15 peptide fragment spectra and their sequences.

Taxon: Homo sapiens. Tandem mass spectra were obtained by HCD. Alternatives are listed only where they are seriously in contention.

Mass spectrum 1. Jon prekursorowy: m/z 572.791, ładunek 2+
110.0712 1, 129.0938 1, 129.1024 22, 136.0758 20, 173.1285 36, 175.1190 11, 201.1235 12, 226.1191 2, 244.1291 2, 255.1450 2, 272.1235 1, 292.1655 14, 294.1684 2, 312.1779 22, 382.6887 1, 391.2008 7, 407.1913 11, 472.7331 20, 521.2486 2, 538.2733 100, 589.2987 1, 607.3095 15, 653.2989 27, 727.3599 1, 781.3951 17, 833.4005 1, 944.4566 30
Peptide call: SIYKDPEHR
Match probability: 99%
Modifications: none | Monoisotopic mass: 1143.5673 Da | Species: Homo sapiens
Peak annotations:
175.1190 → y1
312.1779 → y2
538.2733 → y4
653.2989 → y5
781.3951 → y6
391.2008 → y6^2
944.4566 → y7
472.7331 → y7^2
201.1235 → b2
607.3095 → b5
833.4005 → b7
294.1684 → y2-18
521.2486 → y4-17
382.6887 → y6-17^2
589.2987 → b5-18
173.1285 → a2
244.1291 → internal KD
292.1655 → internal YK
407.1913 → internal YKD
110.0712 → immonium H
136.0758 → immonium Y

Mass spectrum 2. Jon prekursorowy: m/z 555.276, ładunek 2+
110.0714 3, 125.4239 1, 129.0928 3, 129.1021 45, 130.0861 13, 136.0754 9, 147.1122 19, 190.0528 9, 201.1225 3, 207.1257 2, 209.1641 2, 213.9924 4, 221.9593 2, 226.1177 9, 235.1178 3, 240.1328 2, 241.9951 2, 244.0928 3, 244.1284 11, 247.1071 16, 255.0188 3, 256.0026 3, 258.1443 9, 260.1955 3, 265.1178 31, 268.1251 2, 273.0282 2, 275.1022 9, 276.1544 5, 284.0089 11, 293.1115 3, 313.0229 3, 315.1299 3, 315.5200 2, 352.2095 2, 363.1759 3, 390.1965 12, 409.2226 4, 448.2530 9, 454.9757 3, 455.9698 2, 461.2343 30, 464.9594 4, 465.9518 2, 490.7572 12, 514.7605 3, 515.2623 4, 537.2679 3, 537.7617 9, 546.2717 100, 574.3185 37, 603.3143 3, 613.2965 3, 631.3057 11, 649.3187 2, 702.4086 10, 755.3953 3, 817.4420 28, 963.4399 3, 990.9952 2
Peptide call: EYDKLANEK
Match probability: 99%
Modifications: none | Monoisotopic mass: 1108.5401 Da | Species: Homo sapiens
Peak annotations:
147.1122 → y1
276.1544 → y2
390.1965 → y3
461.2343 → y4
574.3185 → y5
702.4086 → y6
817.4420 → y7
409.2226 → y7^2
490.7572 → y8^2
293.1115 → b2
649.3187 → b5
963.4399 → b8
129.1021 → y1-18
130.0861 → y1-17
258.1443 → y2-18
275.1022 → b2-18
631.3057 → b5-18
265.1178 → a2
546.2717 → prec-18^2
244.0928 → internal NE
244.1284 → internal DK
315.1299 → internal ANE
136.0754 → immonium Y

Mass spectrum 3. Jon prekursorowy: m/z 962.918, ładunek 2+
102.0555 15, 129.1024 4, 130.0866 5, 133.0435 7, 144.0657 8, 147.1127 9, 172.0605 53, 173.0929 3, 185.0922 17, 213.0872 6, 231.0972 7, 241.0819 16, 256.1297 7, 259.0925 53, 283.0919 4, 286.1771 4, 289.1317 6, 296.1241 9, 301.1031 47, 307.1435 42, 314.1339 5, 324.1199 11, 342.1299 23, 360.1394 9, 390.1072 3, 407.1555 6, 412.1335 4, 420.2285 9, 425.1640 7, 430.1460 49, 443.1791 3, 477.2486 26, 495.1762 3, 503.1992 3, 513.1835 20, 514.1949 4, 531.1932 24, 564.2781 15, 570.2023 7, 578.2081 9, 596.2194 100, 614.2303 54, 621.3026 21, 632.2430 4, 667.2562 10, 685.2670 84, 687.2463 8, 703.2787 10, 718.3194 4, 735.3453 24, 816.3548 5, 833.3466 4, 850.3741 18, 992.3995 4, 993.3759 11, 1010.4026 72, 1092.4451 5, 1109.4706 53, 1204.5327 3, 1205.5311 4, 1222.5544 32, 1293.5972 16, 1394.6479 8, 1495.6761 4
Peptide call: [+42.0106]-EEETTALVC[+57.0215]DNGSGLC[+57.0215]K
Match probability: 99%
Modifications: acetylation on the N-terminus, carbamidomethylation on C9 and carbamidomethylation on C16 | Monoisotopic mass: 1923.8190 Da | Species: Homo sapiens
Peak annotations:
147.1127 → y1
307.1435 → y2
420.2285 → y3
477.2486 → y4
564.2781 → y5
621.3026 → y6
735.3453 → y7
850.3741 → y8
1010.4026 → y9
1109.4706 → y10
1222.5544 → y11
1293.5972 → y12
1394.6479 → y13
1495.6761 → y14
172.0605 → b1
301.1031 → b2
430.1460 → b3
531.1932 → b4
632.2430 → b5
703.2787 → b6
816.3548 → b7
129.1024 → y1-18
130.0866 → y1-17
289.1317 → y2-18
718.3194 → y7-17
833.3466 → y8-17
992.3995 → y9-18
993.3759 → y9-17
1092.4451 → y10-17
1205.5311 → y11-17
283.0919 → b2-18
412.1335 → b3-18
513.1835 → b4-18
614.2303 → b5-18
685.2670 → b6-18
144.0657 → a1
503.1992 → a4
173.0929 → internal TA
213.0872 → internal ET-18
231.0972 → internal ET
241.0819 → internal EE-18
259.0925 → internal EE
286.1771 → internal TAL
342.1299 → internal EET-18
360.1394 → internal EET
390.1072 → internal C[+57.0215]DN
102.0555 → immonium E
133.0435 → immonium C(cam)

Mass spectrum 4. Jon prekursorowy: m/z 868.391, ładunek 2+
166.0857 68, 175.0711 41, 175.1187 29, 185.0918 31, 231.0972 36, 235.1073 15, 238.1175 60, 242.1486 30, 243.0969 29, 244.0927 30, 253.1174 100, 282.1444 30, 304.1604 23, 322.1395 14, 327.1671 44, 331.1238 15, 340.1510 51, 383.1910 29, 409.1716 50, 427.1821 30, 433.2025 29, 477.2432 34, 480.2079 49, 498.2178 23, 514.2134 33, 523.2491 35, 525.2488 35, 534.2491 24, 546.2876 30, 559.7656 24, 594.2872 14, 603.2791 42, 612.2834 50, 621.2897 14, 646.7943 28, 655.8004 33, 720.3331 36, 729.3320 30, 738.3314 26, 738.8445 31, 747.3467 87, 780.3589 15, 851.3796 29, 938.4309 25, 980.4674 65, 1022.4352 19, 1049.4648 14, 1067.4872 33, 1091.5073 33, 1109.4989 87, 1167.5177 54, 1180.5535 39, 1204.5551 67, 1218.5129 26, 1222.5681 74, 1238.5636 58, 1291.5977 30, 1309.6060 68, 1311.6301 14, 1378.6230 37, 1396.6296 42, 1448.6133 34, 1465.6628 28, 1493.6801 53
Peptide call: [+42.0106]-AEPSAATQSHSISSSSF
Match probability: 99%
Modifications: acetylation on the N-terminus | Monoisotopic mass: 1734.7697 Da | Species: Homo sapiens
Peak annotations:
166.0857 → y1
253.1174 → y2
514.2134 → y5
851.3796 → y8
1167.5177 → y11
1238.5636 → y12
1493.6801 → y15
747.3467 → y15^2
243.0969 → b2
340.1510 → b3
427.1821 → b4
498.2178 → b5
1222.5681 → b12
1309.6060 → b13
1396.6296 → b14
235.1073 → y2-18
738.3314 → y15-18^2
322.1395 → b3-18
409.1716 → b4-18
480.2079 → b5-18
780.3589 → b8-18
1204.5551 → b12-18
603.2791 → b12-17^2
1291.5977 → b13-18
646.7943 → b13-17^2
1378.6230 → b14-18
1465.6628 → b15-18
175.0711 → internal SS
185.0918 → internal PS
327.1671 → internal PSAA

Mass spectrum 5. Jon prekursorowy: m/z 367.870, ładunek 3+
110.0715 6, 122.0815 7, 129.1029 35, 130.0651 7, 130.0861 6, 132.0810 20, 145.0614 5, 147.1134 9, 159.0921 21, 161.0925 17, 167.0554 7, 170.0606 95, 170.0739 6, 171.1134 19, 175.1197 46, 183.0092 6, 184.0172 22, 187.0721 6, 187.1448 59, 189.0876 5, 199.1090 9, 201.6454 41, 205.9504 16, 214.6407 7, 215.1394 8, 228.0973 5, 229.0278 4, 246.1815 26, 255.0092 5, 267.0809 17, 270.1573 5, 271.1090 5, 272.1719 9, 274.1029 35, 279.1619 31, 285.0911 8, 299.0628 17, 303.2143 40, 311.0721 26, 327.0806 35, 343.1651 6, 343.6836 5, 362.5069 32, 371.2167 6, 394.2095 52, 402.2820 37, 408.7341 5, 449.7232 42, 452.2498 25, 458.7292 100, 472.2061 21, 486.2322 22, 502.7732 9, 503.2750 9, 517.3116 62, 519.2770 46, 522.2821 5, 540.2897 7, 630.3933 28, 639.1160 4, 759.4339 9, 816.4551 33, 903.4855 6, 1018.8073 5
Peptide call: PTSGELDVKR
Match probability: 99%
Modifications: none | Monoisotopic mass: 1100.5826 Da | Species: Homo sapiens
Peak annotations:
175.1197 → y1
303.2143 → y2
402.2820 → y3
201.6454 → y3^2
517.3116 → y4
630.3933 → y5
759.4339 → y6
816.4551 → y7
408.7341 → y7^2
903.4855 → y8
452.2498 → y8^2
502.7732 → y9^2
199.1090 → b2
343.1651 → b4
472.2061 → b5
371.2167 → y6-18^2
171.1134 → a2
274.1029 → internal SGE
503.2750 → y9^2 isotope

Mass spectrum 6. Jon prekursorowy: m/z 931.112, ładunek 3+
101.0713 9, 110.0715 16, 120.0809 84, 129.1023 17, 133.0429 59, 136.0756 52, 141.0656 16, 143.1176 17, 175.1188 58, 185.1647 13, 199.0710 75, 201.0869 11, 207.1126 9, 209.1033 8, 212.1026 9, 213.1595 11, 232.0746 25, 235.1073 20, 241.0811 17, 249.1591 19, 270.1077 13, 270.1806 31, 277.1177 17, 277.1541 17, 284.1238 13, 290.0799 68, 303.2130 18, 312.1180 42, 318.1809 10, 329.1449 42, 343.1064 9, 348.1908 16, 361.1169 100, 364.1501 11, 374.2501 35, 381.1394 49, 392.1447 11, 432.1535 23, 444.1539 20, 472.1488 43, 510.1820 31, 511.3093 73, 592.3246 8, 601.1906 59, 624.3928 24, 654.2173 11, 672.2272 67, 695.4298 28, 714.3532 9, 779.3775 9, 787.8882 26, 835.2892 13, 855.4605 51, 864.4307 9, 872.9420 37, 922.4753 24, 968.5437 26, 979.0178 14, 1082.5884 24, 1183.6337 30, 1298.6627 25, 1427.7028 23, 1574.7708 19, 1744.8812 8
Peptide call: [-17.0265]-QEAC[+57.0215]EAYLVGLFEDTNLC[+57.0215]AIHAKR
Match probability: 99%
Modifications: cyclisation to pyroglutamate on the N-terminus, carbamidomethylation on C4 and carbamidomethylation on C18 | Monoisotopic mass: 2790.3105 Da | Species: Homo sapiens
Peak annotations:
175.1188 → y1
303.2130 → y2
374.2501 → y3
511.3093 → y4
624.3928 → y5
695.4298 → y6
855.4605 → y7
968.5437 → y8
1082.5884 → y9
1183.6337 → y10
592.3246 → y10^2
1298.6627 → y11
1427.7028 → y12
714.3532 → y12^2
1574.7708 → y13
787.8882 → y13^2
1744.8812 → y15
872.9420 → y15^2
922.4753 → y16^2
979.0178 → y17^2
241.0811 → b2
312.1180 → b3
472.1488 → b4
601.1906 → b5
672.2272 → b6
835.2892 → b7
779.3775 → y13-17^2
864.4307 → y15-17^2
654.2173 → b6-18
284.1238 → a3
444.1539 → a4
185.1647 → internal LV-28
201.0869 → internal EA
207.1126 → internal AY-28
209.1033 → internal HA
213.1595 → internal LV
232.0746 → internal AC[+57.0215]
235.1073 → internal AY
249.1591 → internal YL-28
270.1806 → internal LVG
277.1177 → internal FE
277.1541 → internal YL
290.0799 → internal C[+57.0215]E
318.1809 → internal GLF
343.1064 → internal EAC[+57.0215]-18
348.1908 → internal AYL
361.1169 → internal EAC[+57.0215]
364.1501 → internal EAY
392.1447 → internal FED
432.1535 → internal AC[+57.0215]EA
101.0713 → immonium Q
110.0715 → immonium H
120.0809 → immonium F
133.0429 → immonium C(cam)
136.0756 → immonium Y

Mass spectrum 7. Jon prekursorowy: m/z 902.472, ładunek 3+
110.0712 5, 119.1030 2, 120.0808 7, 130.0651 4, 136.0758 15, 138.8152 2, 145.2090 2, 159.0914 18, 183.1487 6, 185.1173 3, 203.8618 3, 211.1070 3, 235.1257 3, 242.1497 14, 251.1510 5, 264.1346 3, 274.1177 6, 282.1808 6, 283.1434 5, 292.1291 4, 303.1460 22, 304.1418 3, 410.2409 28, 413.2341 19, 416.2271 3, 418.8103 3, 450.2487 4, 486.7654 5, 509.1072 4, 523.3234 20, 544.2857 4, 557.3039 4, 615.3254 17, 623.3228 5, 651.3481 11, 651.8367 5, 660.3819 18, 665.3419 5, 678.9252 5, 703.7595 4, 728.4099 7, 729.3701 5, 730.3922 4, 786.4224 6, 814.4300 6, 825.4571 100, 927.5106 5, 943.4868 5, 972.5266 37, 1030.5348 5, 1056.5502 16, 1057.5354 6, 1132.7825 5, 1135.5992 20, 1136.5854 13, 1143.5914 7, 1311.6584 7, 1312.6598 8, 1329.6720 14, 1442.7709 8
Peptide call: IGMYVLHLESWLQYFPLAQIHF
Match probability: 99%
Modifications: none | Monoisotopic mass: 2704.3876 Da | Species: Homo sapiens
Peak annotations:
303.1460 → y2
416.2271 → y3
544.2857 → y4
615.3254 → y5
728.4099 → y6
825.4571 → y7
413.2341 → y7^2
972.5266 → y8
486.7654 → y8^2
1135.5992 → y9
814.4300 → b7
927.5106 → b8
1056.5502 → b9
1143.5914 → b10
1329.6720 → b11
665.3419 → b11^2
1442.7709 → b12
264.1346 → y4-17^2
1311.6584 → b11-18
1136.5854 → b19-18^2
242.1497 → internal LQ
251.1510 → internal LH
274.1177 → internal SW
282.1808 → internal PLA
292.1291 → internal QY
410.2409 → internal PLAQ
450.2487 → internal AQIH
523.3234 → internal PLAQI
660.3819 → internal PLAQIH
110.0712 → immonium H
120.0808 → immonium F
136.0758 → immonium Y
159.0914 → immonium W
1312.6598 → b11-18 isotope

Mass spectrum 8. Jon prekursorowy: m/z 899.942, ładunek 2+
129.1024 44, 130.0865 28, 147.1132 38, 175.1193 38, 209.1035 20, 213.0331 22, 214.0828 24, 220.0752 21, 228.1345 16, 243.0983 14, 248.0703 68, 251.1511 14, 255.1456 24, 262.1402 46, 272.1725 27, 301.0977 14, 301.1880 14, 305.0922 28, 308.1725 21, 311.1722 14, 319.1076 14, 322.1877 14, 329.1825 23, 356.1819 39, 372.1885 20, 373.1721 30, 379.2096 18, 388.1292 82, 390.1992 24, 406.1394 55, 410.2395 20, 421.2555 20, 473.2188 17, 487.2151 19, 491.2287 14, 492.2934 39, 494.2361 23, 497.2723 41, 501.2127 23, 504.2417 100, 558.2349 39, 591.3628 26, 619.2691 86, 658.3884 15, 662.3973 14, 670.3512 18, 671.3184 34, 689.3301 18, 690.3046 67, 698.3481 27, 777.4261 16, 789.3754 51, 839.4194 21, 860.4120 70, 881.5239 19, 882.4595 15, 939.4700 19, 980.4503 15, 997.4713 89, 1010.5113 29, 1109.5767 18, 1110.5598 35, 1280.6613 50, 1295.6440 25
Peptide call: SC[+57.0215]GTIGLIHAVAN[+0.9840]NQDK
Match probability: 99%
Modifications: carbamidomethylation on C2 and deamidation on N13 | Monoisotopic mass: 1797.8679 Da | Species: Homo sapiens
Peak annotations:
147.1132 → y1
262.1402 → y2
390.1992 → y3
504.2417 → y4
619.2691 → y5
690.3046 → y6
789.3754 → y7
860.4120 → y8
997.4713 → y9
1110.5598 → y10
1280.6613 → y12
248.0703 → b2
305.0922 → b3
406.1394 → b4
689.3301 → b7
939.4700 → b9
1010.5113 → b10
1109.5767 → b11
1295.6440 → b13
129.1024 → y1-18
130.0865 → y1-17
372.1885 → y3-18
373.1721 → y3-17
487.2151 → y4-17
980.4503 → y9-17
388.1292 → b4-18
501.2127 → b5-18
558.2349 → b6-18
671.3184 → b7-18
220.0752 → a2
209.1035 → internal HA
251.1511 → internal IH
301.0977 → internal C[+57.0215]GT-18
308.1725 → internal HAV
319.1076 → internal C[+57.0215]GT
322.1877 → internal IHA
329.1825 → internal GTIG
379.2096 → internal HAVA
421.2555 → internal GLIH

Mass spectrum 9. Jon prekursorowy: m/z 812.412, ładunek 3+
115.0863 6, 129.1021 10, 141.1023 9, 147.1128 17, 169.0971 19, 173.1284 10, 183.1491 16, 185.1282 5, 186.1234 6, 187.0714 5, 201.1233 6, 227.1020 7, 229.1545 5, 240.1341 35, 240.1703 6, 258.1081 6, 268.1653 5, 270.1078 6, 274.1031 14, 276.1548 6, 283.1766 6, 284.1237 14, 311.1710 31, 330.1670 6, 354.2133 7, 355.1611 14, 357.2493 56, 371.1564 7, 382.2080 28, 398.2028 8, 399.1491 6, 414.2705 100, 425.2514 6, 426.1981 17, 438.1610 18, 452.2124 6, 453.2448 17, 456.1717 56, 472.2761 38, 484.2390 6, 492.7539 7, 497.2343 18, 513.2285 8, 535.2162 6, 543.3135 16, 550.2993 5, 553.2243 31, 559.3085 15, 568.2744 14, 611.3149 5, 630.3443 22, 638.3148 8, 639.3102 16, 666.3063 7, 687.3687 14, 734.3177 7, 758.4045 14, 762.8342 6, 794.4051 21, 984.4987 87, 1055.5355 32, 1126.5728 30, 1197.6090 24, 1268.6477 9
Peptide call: AASPSAAEKGEPAAAAAPEAGASPVEK
Match probability: 90%
Modifications: none | Monoisotopic mass: 2434.1976 Da | Species: Homo sapiens
Peak annotations:
147.1128 → y1
276.1548 → y2
472.2761 → y4
559.3085 → y5
630.3443 → y6
687.3687 → y7
758.4045 → y8
984.4987 → y10
492.7539 → y10^2
1055.5355 → y11
1126.5728 → y12
1197.6090 → y13
1268.6477 → y14
129.1021 → y1-18
484.2390 → y10-17^2
398.2028 → b9-18^2
115.0863 → a2
240.1341 → internal PAA
258.1081 → internal EAG
284.1237 → internal GEP
311.1710 → internal PAAA
355.1611 → internal GEPA
382.2080 → internal PAAAA
426.1981 → internal PEAGA
453.2448 → internal PAAAAA
513.2285 → internal PEAGAS

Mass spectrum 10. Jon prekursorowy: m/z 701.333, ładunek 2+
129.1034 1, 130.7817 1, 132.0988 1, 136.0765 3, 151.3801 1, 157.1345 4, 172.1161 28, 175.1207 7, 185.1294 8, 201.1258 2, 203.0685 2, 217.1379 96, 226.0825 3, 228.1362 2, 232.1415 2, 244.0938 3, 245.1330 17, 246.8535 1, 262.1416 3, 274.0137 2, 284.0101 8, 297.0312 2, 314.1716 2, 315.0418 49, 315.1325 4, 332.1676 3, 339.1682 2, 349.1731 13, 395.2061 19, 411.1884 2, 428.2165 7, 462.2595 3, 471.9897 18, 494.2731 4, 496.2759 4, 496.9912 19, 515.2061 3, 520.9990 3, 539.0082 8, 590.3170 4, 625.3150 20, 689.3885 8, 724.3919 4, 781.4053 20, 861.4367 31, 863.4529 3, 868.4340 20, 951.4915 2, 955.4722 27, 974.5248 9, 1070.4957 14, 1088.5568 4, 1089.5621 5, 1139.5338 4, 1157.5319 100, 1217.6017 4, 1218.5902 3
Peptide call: MISDSSGVMVYGR
Match probability: 99%
Modifications: none | Monoisotopic mass: 1400.6428 Da | Species: Homo sapiens
Peak annotations:
175.1207 → y1
232.1415 → y2
395.2061 → y3
494.2731 → y4
625.3150 → y5
781.4053 → y7
868.4340 → y8
955.4722 → y9
1070.4957 → y10
1157.5319 → y11
245.1330 → b2
332.1676 → b3
217.1379 → a2
201.1258 → internal IS
203.0685 → internal SD
136.0765 → immonium Y

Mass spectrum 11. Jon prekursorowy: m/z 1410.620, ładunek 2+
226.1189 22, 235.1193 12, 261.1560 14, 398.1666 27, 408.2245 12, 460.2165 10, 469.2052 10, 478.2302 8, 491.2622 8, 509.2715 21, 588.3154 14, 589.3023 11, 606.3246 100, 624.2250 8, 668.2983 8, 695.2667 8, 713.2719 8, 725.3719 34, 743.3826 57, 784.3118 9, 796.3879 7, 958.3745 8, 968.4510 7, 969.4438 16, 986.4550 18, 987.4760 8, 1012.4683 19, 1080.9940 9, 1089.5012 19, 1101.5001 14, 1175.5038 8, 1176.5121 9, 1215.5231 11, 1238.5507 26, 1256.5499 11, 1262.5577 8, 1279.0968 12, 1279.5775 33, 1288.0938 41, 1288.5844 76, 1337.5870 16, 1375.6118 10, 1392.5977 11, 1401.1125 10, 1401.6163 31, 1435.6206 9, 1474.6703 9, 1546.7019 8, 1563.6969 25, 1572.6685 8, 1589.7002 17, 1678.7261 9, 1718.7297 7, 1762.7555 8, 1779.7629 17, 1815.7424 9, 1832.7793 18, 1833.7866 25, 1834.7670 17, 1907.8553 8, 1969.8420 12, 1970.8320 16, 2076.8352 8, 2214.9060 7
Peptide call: EDPQGDAAQKTDTSHHDQDHPTFNK as its M+1 isotope
Match probability: 90%
Modifications: none | Monoisotopic mass: 2818.2179 Da | Species: Homo sapiens
Peak annotations:
261.1560 → y2
408.2245 → y3
509.2715 → y4
606.3246 → y5
743.3826 → y6
986.4550 → y8
1101.5001 → y9
1238.5507 → y10
1375.6118 → y11
1563.6969 → y13
1678.7261 → y14
1779.7629 → y15
1907.8553 → y16
1089.5012 → y19^2
1288.0938 → y23^2
713.2719 → b7
784.3118 → b8
1256.5499 → b12
1718.7297 → b16
1833.7866 → b17
2076.8352 → b19
491.2622 → y4-18
588.3154 → y5-18
589.3023 → y5-17
725.3719 → y6-18
968.4510 → y8-18
969.4438 → y8-17
1762.7555 → y15-17
1080.9940 → y19-17^2
1279.0968 → y23-18^2
1279.5775 → y23-17^2
624.2250 → b6-18
695.2667 → b7-18
1815.7424 → b17-18
1401.1125 → prec-18^2
1401.6163 → prec-17^2
226.1189 → internal PQ
235.1193 → internal HP
398.1666 → internal DPQG
460.2165 → internal PTFN
469.2052 → internal PQGDA
1288.5844 → y23^2 isotope

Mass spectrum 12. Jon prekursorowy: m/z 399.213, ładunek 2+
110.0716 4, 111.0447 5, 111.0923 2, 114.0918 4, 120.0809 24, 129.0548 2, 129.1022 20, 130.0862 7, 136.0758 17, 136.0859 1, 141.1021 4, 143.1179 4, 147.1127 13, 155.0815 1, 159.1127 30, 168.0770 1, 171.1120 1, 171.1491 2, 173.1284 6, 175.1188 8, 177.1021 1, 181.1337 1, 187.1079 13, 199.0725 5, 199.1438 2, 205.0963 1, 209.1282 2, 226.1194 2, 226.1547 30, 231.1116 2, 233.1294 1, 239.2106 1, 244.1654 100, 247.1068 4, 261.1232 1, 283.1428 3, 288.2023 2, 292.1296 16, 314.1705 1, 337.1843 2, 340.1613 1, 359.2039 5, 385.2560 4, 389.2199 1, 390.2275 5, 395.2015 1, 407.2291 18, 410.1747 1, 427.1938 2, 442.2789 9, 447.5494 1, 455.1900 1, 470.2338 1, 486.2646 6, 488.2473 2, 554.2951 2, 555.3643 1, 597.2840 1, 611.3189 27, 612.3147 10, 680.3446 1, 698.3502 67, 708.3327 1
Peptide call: VSGFYPK
Match probability: 99%
Modifications: none | Monoisotopic mass: 796.4119 Da
Peak annotations:
147.1127 → y1
244.1654 → y2
407.2291 → y3
554.2951 → y4
611.3189 → y5
698.3502 → y6
187.1079 → b2
129.1022 → y1-18
130.0862 → y1-17
226.1547 → y2-18
389.2199 → y3-18
680.3446 → y6-18
226.1194 → b3-18
159.1127 → a2
177.1021 → internal GF-28
205.0963 → internal GF
233.1294 → internal YP-28
261.1232 → internal YP
292.1296 → internal SGF
455.1900 → internal SGFY
120.0809 → immonium F
136.0758 → immonium Y

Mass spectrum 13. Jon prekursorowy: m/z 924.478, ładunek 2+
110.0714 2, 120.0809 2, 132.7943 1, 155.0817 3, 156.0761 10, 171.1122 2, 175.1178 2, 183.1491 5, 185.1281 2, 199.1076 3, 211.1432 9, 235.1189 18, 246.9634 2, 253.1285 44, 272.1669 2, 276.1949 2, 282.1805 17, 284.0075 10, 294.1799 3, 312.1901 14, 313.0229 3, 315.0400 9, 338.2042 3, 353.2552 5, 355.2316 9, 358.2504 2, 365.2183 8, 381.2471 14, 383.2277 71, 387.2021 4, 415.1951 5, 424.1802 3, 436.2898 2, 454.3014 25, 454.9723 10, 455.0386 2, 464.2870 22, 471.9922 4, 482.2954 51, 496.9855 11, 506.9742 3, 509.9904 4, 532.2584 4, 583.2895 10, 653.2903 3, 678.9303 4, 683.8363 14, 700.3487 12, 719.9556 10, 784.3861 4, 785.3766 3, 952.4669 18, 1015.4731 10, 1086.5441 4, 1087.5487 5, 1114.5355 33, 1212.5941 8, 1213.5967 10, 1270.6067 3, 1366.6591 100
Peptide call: TPLAVPGPYPAPFGMVPH
Match probability: 99%
Modifications: none | Monoisotopic mass: 1846.9440 Da | Species: Homo sapiens
Peak annotations:
156.0761 → y1
253.1285 → y2
784.3861 → y7
952.4669 → y9
1212.5941 → y11
1366.6591 → y13
683.8363 → y13^2
199.1076 → b2
312.1901 → b3
383.2277 → b4
482.2954 → b5
235.1189 → y2-18
294.1799 → b3-18
365.2183 → b4-18
464.2870 → b5-18
171.1122 → a2
355.2316 → a4
454.3014 → a5
155.0817 → internal PG
183.1491 → internal PL-28
185.1281 → internal LA
211.1432 → internal PL
282.1805 → internal PLA
381.2471 → internal PLAV
415.1951 → internal PGPY
532.2584 → internal PFGMV
583.2895 → internal PGPYPA
110.0714 → immonium H
120.0809 → immonium F
1213.5967 → y11 isotope

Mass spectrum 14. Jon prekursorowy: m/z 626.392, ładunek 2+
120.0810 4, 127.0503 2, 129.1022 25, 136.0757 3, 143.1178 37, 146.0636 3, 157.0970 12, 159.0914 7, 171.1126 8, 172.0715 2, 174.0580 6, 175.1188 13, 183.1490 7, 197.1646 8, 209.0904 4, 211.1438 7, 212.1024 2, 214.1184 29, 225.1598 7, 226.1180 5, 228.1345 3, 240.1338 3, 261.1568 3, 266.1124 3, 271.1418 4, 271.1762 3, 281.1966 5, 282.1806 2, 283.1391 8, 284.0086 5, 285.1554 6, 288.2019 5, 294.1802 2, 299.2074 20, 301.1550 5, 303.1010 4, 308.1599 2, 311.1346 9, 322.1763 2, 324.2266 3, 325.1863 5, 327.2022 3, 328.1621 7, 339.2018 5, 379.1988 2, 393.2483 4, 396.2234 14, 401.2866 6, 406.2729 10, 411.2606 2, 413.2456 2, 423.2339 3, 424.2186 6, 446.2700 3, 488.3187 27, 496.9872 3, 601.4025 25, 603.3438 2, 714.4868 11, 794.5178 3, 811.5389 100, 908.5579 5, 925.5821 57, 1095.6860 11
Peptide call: GVGINPLLSILR
Match probability: 99%
Modifications: none | Monoisotopic mass: 1250.7711 Da | Species: Homo sapiens
Peak annotations:
175.1188 → y1
288.2019 → y2
401.2866 → y3
488.3187 → y4
601.4025 → y5
714.4868 → y6
811.5389 → y7
406.2729 → y7^2
925.5821 → y8
1095.6860 → y10
157.0970 → b2
214.1184 → b3
327.2022 → b4
271.1762 → y2-17
794.5178 → y7-17
908.5579 → y8-17
423.2339 → b5-18
424.2186 → b5-17
129.1022 → a2
299.2074 → a4
143.1178 → internal GI-28
171.1126 → internal GI
183.1490 → internal PL-28
211.1438 → internal PL
212.1024 → internal NP
228.1345 → internal IN
285.1554 → internal GIN
324.2266 → internal PLL
325.1863 → internal INP
411.2606 → internal PLLS

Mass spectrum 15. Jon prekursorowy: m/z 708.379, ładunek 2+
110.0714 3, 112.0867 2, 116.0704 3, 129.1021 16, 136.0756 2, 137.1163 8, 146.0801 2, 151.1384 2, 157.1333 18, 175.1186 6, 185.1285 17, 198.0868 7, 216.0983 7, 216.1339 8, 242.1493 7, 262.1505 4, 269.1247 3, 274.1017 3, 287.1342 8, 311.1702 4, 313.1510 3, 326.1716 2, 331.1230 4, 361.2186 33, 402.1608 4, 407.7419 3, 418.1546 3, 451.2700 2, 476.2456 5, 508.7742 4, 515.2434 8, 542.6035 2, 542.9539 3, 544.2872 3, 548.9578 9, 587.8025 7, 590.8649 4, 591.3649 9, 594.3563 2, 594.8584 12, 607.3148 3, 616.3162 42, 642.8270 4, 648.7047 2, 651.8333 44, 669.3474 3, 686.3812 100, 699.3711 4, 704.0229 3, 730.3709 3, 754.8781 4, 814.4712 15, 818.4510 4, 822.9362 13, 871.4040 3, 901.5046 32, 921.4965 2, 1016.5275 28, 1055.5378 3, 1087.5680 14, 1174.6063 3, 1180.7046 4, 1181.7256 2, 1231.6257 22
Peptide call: IAGSADSKPIDVSR
Match probability: 99%
Modifications: none | Monoisotopic mass: 1414.7416 Da | Species: Homo sapiens
Peak annotations:
175.1186 → y1
262.1505 → y2
361.2186 → y3
476.2456 → y4
686.3812 → y6
814.4712 → y7
407.7419 → y7^2
901.5046 → y8
1016.5275 → y9
508.7742 → y9^2
1087.5680 → y10
544.2872 → y10^2
1174.6063 → y11
587.8025 → y11^2
1231.6257 → y12
616.3162 → y12^2
651.8333 → y13^2
185.1285 → b2
242.1493 → b3
515.2434 → b6
730.3709 → b8
1055.5378 → b11
669.3474 → y6-17
607.3148 → y12-18^2
642.8270 → y13-18^2
311.1702 → b4-18
157.1333 → a2
699.3711 → prec-18^2
198.0868 → internal AGS-18
216.0983 → internal AGS
216.1339 → internal SK
274.1017 → internal SAD
287.1342 → internal AGSA
326.1716 → internal PID
331.1230 → internal GSAD
112.0867 → immonium R-17